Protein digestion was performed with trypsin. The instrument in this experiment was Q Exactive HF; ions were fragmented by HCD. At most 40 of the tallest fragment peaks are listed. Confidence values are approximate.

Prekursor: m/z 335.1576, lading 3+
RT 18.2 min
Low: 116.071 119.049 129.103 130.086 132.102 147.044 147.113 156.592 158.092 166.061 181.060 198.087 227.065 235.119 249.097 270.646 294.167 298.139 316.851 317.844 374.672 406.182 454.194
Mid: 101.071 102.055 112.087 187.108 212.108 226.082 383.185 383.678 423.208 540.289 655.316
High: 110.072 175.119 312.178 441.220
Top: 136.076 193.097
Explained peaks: 175.119 y1, 312.178 y2, 156.592 y2 2+, 441.220 y3, 540.289 y4, 270.646 y4 2+, 655.316 y5, 158.092 y1-NH3, 294.167 y2-H2O, 423.208 y3-H2O, 212.108 y3-H2O 2+, 383.185 y6-H2O 2+, 383.678 y6-NH3 2+, 193.097 a2, 101.071 immonium Q, 102.055 immonium E, 110.072 immonium H, 112.087 immonium R-NH3, 136.076 immonium Y
Best match: GYQDVEHR (high, 99%)
Theoretical neutral mass: 1002.4519 Da
Backbone bonds with an ion: 5 of 7
Stretches of unproven order: G1-Q3